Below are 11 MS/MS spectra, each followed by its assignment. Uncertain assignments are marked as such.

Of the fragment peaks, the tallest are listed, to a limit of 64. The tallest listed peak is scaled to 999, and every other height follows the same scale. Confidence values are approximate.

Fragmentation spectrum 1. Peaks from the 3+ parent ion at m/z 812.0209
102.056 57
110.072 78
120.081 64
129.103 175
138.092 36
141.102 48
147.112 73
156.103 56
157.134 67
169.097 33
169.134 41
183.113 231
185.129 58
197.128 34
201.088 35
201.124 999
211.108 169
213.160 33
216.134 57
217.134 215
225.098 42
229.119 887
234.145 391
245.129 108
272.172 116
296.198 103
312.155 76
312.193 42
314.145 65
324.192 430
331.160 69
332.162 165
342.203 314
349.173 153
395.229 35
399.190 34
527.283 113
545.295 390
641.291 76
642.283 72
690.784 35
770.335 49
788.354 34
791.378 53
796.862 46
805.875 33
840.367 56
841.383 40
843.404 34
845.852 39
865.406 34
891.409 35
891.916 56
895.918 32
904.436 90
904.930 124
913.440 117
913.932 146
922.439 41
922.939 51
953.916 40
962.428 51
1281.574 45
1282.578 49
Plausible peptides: {"EVLAPFSMS[+79.9663]HTNGRTT[+79.9663]PVDSK": "uncertain", "EVLAPFSMS[+79.9663]HT[+79.9663]NGRTTPVDSK": "outside chance", "EVLAPFSMS[+79.9663]HTNGRT[+79.9663]TPVDSK": "outside chance", "EVLAPFS[+79.9663]MSHTNGRTT[+79.9663]PVDSK": "outside chance"}
Annotation (best match):
201.124,a2
229.119,b2
324.192,b3-H2O
234.145,y2
545.295,y5
342.203,b3
217.134,int(PF-CO)
129.103,y1-H2O
211.108,b2-H2O
332.162,int(PFS)
349.173,y3
527.283,y5-H2O
245.129,int(PF)
110.072,immonium H
312.155,int(PVD)
147.112,y1
331.160,y3-H2O
157.134,int(LA-CO)
314.145,int(PFS-H2O)
120.081,immonium F
185.129,int(LA)
102.056,a1
216.134,y2-H2O
840.367,y15-H3PO4++
962.428,y17-H3PO4++
141.102,int(AP-CO)
169.134,int(PV-CO)
395.229,b4-H2O
399.190,int(PVDS)
197.128,int(PV)
169.097,int(AP)
213.160,int(VL)

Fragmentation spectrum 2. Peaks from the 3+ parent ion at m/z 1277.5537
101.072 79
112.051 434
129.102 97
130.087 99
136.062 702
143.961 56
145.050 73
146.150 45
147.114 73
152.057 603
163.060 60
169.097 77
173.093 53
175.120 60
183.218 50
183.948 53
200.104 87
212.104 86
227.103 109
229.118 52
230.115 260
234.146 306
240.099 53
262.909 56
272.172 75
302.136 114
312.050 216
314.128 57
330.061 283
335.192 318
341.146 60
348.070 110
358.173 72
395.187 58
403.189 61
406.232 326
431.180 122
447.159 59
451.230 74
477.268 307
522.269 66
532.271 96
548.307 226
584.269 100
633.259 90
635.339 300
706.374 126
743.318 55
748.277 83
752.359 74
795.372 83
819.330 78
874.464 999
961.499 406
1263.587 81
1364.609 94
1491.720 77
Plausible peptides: no reliable match

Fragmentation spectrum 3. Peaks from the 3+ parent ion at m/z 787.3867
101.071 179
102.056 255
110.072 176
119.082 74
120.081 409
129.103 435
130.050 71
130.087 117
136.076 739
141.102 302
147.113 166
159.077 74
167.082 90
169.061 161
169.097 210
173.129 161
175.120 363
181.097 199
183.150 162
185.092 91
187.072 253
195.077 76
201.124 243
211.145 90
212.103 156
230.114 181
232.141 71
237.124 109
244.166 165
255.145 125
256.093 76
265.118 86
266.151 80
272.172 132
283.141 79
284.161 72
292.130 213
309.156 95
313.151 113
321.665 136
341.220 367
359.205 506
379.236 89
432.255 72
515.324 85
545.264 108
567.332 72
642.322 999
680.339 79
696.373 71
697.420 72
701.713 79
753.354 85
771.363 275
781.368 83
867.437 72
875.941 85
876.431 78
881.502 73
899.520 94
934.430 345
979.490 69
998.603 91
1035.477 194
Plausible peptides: {"KSSIVS[+79.9663]ITTVTQTYEPADSPR": "favoured", "KSSIVSIT[+79.9663]TVTQTYEPADSPR": "outside chance", "KSS[+79.9663]IVSITTVTQTYEPADSPR": "outside chance", "KSSIVSITT[+79.9663]VTQTYEPADSPR": "outside chance"}
Annotation (best match):
642.322,y6
136.076,immonium Y
359.205,y3
175.120,y1
934.430,y8
141.102,int(PA-CO)
771.363,y7
102.056,immonium E
187.072,int(AD)
201.124,int(SI)
169.097,int(PA)
1035.477,y9
230.114,int(TQ)
101.071,immonium Q
173.129,int(SI-CO)
212.103,int(TQ-H2O)
321.665,y6++
272.172,y2
255.145,y2-NH3
313.151,y6-NH3++
237.124,int(TY-CO)
545.264,y5
899.520,b9-H3PO4
185.092,int(SP)
167.082,int(SP-H2O)
265.118,int(TY)
515.324,b5
753.354,y7-H2O
159.077,int(AD-CO)
697.420,b7-H3PO4
979.490,b9-H2O

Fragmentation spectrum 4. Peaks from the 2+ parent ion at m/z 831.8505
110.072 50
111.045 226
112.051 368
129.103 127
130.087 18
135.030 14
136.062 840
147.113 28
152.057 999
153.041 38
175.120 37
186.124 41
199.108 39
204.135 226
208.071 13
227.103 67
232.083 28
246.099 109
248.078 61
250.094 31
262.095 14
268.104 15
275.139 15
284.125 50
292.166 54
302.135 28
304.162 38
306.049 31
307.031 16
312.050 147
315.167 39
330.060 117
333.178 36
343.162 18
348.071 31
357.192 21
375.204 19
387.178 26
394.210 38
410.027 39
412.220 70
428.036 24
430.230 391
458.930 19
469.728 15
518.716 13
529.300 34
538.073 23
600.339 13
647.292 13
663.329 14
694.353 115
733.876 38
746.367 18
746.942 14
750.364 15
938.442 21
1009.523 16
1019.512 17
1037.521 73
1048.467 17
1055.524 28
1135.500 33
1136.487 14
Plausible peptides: {"KYT[+79.9663]SQS[+79.9663]HAAVPEGK": "uncertain", "KYTS[+79.9663]QS[+79.9663]HAAVPEGK": "uncertain", "KYT[+79.9663]S[+79.9663]QSHAAVPEGK": "outside chance"}
Annotation (best match):
430.230,y4
204.135,y2
129.103,y1-H2O
412.220,y4-H2O
292.166,b2
110.072,immonium H
186.124,y2-H2O
315.167,y3-H2O
333.178,y3
529.300,y5
1135.500,b10-H3PO4
147.113,y1
375.204,b3-H3PO4
130.087,y1-NH3
275.139,b2-NH3
1136.487,b10-H3PO4 isotope
518.716,b9-H3PO4++
600.339,y6

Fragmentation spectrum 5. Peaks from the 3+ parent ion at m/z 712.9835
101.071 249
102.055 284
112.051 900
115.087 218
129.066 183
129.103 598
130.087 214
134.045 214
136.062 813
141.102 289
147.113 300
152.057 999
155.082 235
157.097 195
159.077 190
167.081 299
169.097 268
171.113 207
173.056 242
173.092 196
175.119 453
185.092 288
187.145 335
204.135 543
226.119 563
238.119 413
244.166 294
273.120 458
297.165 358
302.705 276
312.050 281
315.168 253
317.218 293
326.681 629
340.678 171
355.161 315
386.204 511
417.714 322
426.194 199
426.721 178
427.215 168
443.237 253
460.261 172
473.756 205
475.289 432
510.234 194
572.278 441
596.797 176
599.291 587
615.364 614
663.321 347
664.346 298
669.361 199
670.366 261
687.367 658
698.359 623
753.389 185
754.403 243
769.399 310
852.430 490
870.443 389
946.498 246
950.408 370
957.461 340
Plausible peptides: unidentified

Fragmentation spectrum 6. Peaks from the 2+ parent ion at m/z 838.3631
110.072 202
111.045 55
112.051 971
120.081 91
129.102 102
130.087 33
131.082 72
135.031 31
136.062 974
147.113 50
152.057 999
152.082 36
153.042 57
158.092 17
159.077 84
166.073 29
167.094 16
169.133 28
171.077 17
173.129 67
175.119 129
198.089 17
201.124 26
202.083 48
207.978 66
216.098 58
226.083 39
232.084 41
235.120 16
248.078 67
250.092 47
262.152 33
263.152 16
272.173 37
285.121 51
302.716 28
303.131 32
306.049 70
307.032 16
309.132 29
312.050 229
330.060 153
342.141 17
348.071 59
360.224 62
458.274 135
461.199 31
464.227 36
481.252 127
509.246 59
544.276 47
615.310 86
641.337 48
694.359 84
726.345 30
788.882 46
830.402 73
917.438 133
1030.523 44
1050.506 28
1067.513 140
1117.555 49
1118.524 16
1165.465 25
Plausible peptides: unknown

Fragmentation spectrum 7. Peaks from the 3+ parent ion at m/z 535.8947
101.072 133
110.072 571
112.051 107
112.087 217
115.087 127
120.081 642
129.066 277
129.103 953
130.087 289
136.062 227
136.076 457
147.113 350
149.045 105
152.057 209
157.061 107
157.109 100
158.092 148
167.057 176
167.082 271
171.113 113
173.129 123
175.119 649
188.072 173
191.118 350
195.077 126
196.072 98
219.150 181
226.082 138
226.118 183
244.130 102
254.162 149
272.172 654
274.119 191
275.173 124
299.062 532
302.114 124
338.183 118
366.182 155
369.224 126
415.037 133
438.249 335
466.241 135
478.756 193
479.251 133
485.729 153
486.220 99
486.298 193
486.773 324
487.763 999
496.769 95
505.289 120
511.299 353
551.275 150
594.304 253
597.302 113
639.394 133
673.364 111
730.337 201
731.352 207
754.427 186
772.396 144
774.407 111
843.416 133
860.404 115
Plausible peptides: {"S[+79.9663]SSYLQEHQQYR": "uncertain", "SS[+79.9663]SYLQEHQQYR": "uncertain", "SSS[+79.9663]YLQEHQQYR": "outside chance"}
Annotation (best match):
175.119,y1
110.072,immonium H
136.076,immonium Y
594.304,y4
112.087,immonium R-NH3
731.352,y5
366.182,y5++
485.729,y7-H2O++
551.275,y8++
158.092,y1-NH3
466.241,y3
101.072,immonium Q
338.183,y2
860.404,y6
157.061,b2-H3PO4
157.109,y1-H2O
486.220,y7-NH3++

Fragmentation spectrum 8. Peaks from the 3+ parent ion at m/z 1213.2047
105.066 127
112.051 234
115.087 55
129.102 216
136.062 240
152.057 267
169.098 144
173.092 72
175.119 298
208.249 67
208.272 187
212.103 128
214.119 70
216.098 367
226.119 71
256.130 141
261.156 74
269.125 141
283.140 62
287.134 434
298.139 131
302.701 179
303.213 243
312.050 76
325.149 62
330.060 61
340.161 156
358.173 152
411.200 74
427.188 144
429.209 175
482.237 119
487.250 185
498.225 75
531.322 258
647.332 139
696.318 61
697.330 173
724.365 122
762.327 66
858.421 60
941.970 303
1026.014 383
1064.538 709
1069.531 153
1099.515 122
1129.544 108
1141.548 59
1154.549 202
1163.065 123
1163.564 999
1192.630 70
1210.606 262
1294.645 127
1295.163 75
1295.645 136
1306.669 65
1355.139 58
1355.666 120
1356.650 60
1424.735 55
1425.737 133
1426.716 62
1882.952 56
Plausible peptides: none found

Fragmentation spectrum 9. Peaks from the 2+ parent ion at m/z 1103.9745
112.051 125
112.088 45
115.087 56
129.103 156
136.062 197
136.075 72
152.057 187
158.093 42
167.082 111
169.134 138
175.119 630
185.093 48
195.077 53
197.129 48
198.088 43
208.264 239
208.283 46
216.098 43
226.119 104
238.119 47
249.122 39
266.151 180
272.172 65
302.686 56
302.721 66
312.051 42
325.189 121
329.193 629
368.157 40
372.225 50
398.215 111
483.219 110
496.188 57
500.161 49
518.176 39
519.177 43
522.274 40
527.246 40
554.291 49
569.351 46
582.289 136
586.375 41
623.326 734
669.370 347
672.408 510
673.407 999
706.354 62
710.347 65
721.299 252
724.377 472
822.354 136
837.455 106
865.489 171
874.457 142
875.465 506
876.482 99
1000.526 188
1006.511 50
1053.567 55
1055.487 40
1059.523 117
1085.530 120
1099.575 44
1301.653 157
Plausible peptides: {"STGAS[+79.9663]PVQSDVYITPQS[+79.9663]PGR": "uncertain", "S[+79.9663]TGASPVQSDVYITPQS[+79.9663]PGR": "uncertain"}
Annotation (best match):
623.326,y6-H3PO4
175.119,y1
329.193,y3
724.377,y7-H3PO4
721.299,y6
1000.526,y9-H3PO4
1301.653,y12-H3PO4
822.354,y7
582.289,b7-H3PO4
325.189,int(PVQ)
398.215,y4-H3PO4
483.219,b6-H3PO4
837.455,y8-H3PO4
136.075,immonium Y
710.347,b8-H3PO4
496.188,y4
112.088,immonium R-NH3
1099.575,y10-H3PO4
158.093,y1-NH3
527.246,int(PVQSD)

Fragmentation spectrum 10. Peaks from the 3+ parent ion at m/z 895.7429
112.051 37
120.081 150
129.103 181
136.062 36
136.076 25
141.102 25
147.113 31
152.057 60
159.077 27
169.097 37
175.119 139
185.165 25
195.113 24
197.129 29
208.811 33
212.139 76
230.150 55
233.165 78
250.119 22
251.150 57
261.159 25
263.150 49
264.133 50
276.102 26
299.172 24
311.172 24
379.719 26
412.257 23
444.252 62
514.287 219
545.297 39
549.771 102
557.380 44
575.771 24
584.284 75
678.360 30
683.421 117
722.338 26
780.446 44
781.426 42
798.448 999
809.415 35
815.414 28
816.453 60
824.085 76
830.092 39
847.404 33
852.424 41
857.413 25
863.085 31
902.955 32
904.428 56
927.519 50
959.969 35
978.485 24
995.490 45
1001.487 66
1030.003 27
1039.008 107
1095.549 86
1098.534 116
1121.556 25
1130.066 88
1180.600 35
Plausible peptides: unknown

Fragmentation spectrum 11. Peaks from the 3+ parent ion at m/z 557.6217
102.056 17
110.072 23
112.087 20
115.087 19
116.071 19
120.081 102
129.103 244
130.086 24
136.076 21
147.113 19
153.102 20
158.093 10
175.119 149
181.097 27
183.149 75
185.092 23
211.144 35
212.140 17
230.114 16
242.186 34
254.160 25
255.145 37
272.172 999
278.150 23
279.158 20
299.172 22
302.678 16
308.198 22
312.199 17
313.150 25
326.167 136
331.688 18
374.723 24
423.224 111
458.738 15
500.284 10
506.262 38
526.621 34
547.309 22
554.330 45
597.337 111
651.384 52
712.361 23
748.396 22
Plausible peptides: {"LKTQT[+79.9663]PPLDPLDPR": "probable", "LKT[+79.9663]QTPPLDPLDPR": "outside chance"}
Calculated monoisotopic mass: 1669.8440 Da
Annotation (best match):
272.172,y2
175.119,y1
326.167,int(PLD)
423.224,int(PPLD)
597.337,y5
183.149,int(PL-CO)
651.384,b6-H3PO4
554.330,b5-H3PO4
255.145,y2-NH3
211.144,int(PL)
242.186,b2
254.160,y2-H2O
374.723,b7-H3PO4++
712.361,y6
308.198,int(PPL)
299.172,y5++
112.087,immonium R-NH3
230.114,int(TQ)
158.093,y1-NH3
500.284,y4

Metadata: Organism: Neurospora crassa. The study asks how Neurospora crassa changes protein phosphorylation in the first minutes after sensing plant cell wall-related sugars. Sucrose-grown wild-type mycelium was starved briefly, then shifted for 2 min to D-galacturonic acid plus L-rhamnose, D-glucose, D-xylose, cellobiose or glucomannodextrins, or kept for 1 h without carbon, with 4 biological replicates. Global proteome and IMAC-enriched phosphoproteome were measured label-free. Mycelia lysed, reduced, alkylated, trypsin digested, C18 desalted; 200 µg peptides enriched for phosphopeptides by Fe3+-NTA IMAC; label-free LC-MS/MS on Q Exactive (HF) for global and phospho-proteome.